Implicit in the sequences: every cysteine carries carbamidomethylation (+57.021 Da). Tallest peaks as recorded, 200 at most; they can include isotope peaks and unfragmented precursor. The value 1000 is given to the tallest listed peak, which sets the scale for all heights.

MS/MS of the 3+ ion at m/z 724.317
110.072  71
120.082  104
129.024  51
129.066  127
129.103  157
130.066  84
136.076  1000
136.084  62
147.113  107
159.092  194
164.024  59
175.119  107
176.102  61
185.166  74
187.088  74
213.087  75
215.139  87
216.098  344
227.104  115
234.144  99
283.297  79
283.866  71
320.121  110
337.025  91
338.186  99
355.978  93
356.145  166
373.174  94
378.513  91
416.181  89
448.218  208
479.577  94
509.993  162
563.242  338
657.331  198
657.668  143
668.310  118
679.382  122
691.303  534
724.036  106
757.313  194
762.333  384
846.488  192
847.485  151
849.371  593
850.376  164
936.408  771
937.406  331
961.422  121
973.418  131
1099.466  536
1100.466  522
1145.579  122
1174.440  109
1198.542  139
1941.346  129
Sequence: TNPEESWQVYSSAQDSEGR isolated at M+1 - fairly high, 90%
PTMs: none; Formula: C90H132N26O37; Bonds covered: 10 of 18; Source protein: Noelin (OLFM1, Q99784); Protein's organism: Homo sapiens; Precursor neutral mass: 2169.929 Da (M+1 peak)
Fragment annotation:
y1 +R	175.12
y4 +SEG	448.22
y5 +D	563.24
y6 +Q	691.30
y7 +A	762.33
y8 +S	849.37
y9 +S	936.41
y10 +Y	1099.47
y11 +V	1198.54
b2 +TN	216.10
y8-H2O++	416.18
internal PE	227.10
internal PEE	356.15
internal PEESWQ	757.31
Y immonium	136.08
W immonium	159.09
y8 M+1	850.38
y9 M+1	937.41
y10 M+1	1100.47

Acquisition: The analysed material came from Homo sapiens. Fragmented using HCD.